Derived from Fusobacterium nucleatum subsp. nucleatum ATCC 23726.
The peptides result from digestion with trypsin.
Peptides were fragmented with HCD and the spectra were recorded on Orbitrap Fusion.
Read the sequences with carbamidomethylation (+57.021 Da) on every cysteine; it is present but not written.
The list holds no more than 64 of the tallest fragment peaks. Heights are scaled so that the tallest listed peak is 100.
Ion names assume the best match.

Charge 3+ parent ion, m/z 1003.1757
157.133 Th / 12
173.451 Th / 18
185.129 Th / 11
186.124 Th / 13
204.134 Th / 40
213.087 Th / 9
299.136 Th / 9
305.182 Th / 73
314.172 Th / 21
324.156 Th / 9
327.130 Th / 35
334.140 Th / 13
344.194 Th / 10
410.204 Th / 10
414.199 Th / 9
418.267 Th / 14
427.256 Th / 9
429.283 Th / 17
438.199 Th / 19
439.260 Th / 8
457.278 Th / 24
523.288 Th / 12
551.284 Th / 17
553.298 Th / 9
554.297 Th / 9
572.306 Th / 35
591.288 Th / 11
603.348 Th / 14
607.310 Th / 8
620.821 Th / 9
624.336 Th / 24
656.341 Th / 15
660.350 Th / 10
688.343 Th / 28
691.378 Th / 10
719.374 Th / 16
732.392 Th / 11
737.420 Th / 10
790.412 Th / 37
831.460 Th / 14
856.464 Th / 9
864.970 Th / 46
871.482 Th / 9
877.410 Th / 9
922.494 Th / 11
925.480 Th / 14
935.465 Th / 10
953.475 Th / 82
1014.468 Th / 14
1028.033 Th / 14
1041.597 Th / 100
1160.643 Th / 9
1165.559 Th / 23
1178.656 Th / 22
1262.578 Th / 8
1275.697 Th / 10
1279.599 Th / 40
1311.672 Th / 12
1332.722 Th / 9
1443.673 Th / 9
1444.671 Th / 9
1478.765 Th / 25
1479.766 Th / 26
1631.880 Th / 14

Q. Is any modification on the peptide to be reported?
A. No modifications to list.

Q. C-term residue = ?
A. Lysine, symbol K.

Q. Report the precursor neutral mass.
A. Mass (neutral) 3006.505 Da, computed as (m/z − 1.00728) × 3.

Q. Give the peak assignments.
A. 204.134 = y2 | 305.182 = y3 | 418.267 = y4 | 603.348 = y6 | 732.392 = y7 | 831.460 = y8 | 1041.597 = y10 | 1178.656 = y11 | 1631.880 = y15 | 864.970 = y16²⁺ | 1028.033 = y19²⁺ | 186.124 = b2 | 344.194 = b4 | 457.278 = b5 | 572.306 = b6 | 719.374 = b7 | 790.412 = b8 | 953.475 = b9 | 1165.559 = b11 | 1279.599 = b12 | 1160.643 = y11-H2O | 856.464 = y16-NH3²⁺ | 554.297 = b6-H2O | 935.465 = b9-H2O | 1262.578 = b12-NH3 | 429.283 = a5 | 691.378 = a7 | 925.480 = a9 | 157.133 = int AI-CO | 185.129 = int AI | 213.087 = int PD | 324.156 = int PPE | 327.130 = int PDN | 334.140 = int DFA | 414.199 = int VENA | 438.199 = int NPPE | 439.260 = int PIVE | 551.284 = int PPENL | 553.298 = int PIVEN | 591.288 = int PENLH | 624.336 = int PIVENA | 688.343 = int PPENLH

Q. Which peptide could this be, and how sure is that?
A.
1. KGSAIDFAYPDNPPENLHPIVENAITGK (almost certain, 99%)